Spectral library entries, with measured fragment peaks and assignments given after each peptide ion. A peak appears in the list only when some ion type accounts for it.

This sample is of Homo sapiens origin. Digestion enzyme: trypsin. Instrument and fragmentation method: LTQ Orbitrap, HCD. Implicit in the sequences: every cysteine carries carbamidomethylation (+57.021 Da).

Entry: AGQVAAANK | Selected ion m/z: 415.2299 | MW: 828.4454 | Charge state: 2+
129.066: 58 "b2"
129.102: 52 "y1-H2O"
130.086: 26 "y1-NH3"
143.081: 15 "internal AA"
147.113: 40 "y1"
186.088: 52 "internal GQ"
229.130: 11 "a3"
242.151: 26 "internal VAA"
244.129: 11 "y2-NH3"
257.125: 81 "b3"
261.156: 37 "y2"
332.192: 33 "y3"
403.233: 32 "y4"
474.268: 100 "y5"
573.337: 66 "y6"
684.366: 11 "y7-NH3"
741.385: 11 "y8-NH3"
758.419: 11 "y8"
Est. probability: 99%